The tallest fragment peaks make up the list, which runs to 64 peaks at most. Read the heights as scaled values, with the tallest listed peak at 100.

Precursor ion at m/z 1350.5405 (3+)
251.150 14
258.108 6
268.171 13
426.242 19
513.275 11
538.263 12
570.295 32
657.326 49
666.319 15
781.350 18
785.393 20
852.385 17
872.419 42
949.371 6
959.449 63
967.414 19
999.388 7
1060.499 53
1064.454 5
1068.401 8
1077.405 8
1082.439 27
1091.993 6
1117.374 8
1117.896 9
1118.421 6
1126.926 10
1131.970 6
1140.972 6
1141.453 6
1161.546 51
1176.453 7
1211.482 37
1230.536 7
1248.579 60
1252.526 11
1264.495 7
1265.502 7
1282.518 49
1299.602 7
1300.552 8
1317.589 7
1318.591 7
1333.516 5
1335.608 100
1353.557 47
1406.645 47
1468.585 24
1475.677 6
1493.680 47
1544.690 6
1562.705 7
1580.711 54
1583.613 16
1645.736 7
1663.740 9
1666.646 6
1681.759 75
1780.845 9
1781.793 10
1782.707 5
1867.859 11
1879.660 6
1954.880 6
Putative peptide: LHSAEQDADDEAADDTDDTS[Phospho]SVTSSASSTTSSQSGSGTSR[Label:13C(6)], less likely; or LHSAEQDADDEAADDTDDT[Phospho]SSVTSSASSTTSSQSGSGTSR[Label:13C(6)], less likely; or LHSAEQDADDEAADDT[Phospho]DDTSSVTSSASSTTSSQSGSGTSR[Label:13C(6)], less likely; or LHSAEQDADDEAADDTDDTSS[Phospho]VTSSASSTTSSQSGSGTSR[Label:13C(6)], less likely
These differ only in where the modification sits.
Labelled peaks (first sequence):
  251.150 b2
  258.108 internal EQ
  268.171 y2
  426.242 y4
  513.275 y5
  538.263 b5
  570.295 y6
  657.326 y7
  666.319 b6
  781.350 b7
  785.393 y8
  852.385 b8
  872.419 y9
  959.449 y10
  967.414 b9
  999.388 b19-H2O^2+
  1060.499 y11
  1082.439 b10
  1161.546 y12
  1211.482 b11
  1248.579 y13
  1265.502 b12-NH3
  1282.518 b12
  1317.589 y14-H2O
  1318.591 y14-NH3
  1335.608 y14
  1353.557 b13
  1406.645 y15
  1468.585 b14
  1475.677 y16-H2O
  1493.680 y16
  1562.705 y17-H2O
  1580.711 y17
  1583.613 b15
  1663.740 y18-H2O
  1666.646 b16-H2O
  1681.759 y18
  1867.859 y20

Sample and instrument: In terms of species, the sample is from Homo sapiens. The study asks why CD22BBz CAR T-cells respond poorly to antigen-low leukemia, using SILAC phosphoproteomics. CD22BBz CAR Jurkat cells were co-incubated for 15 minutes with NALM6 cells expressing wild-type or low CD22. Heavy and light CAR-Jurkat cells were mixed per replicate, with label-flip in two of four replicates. Sample conditions: strain: Jurkat (CD22BBz CAR clone) co-incubated with NALM6; material: cells; time: 15 min co-incubation; extract: phosphopeptides (TiO2 and Fe-NTA enrichment); fraction: high pH fraction 5. The proteins were cleaved with trypsin. Instrument: Q Exactive HF-X; fragmentation: HCD.